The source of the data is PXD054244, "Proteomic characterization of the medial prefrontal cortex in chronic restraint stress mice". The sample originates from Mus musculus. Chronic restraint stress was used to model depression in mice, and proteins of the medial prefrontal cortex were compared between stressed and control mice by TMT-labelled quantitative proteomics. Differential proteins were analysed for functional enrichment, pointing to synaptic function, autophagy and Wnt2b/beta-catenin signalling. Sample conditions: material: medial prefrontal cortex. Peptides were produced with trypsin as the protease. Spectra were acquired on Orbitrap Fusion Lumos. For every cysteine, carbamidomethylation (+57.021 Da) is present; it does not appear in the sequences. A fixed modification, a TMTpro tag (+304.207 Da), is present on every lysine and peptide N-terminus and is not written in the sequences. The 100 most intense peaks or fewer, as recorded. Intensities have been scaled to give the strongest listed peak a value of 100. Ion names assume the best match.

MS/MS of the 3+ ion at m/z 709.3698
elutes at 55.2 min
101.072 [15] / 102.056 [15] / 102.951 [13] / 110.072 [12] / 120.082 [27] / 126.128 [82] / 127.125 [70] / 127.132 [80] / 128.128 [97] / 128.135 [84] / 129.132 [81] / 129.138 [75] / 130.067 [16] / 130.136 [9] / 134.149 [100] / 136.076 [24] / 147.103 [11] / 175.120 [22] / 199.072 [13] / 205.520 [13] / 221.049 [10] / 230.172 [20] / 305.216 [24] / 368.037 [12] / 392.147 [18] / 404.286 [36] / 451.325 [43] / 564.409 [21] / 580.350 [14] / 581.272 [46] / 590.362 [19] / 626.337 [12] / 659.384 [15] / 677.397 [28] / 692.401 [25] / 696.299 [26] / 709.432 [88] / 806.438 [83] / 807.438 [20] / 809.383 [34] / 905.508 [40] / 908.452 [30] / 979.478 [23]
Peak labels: y(1) +R = 175.120 | y(4) +YEN = 581.272 | y(5) +D = 696.299 | y(6) +L = 809.383 | y(7) +V = 908.452 | b(1) +V = 404.286 | b(2) +W = 590.362 | b(3) +S = 677.397 | b(4) +E = 806.438 | b(5) +V = 905.508 | b(3)-H2O = 659.384 | imm(Q) = 101.072 | imm(E) = 102.056 | imm(Y) = 136.076 | intact tag = 305.216 | reporter = 126.128 | reporter = 127.125 | reporter = 127.132 | reporter = 128.128 | reporter = 128.135 | reporter = 129.132 | reporter = 129.138 | reporter = 130.136 | reporter = 134.149 | b(4) isotope = 807.438
Call: VWSEVNQAVLDYENR
Confidence in the match: 99%
Mods: only the fixed ones | Elemental formula: C88[13C]7H145N23[15N]2O30 | Calculated mass: 2125.0765 Da | Error: +5.2 ppm | Cleavages seen: 10 of 14 | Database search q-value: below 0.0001 | Protein match: Glucose-induced degradation protein 8 homolog (Gid8, Q9D7M1) | Position in protein: 172-186 | Order not fixed by the main ion series: N6-A8, Y12-N14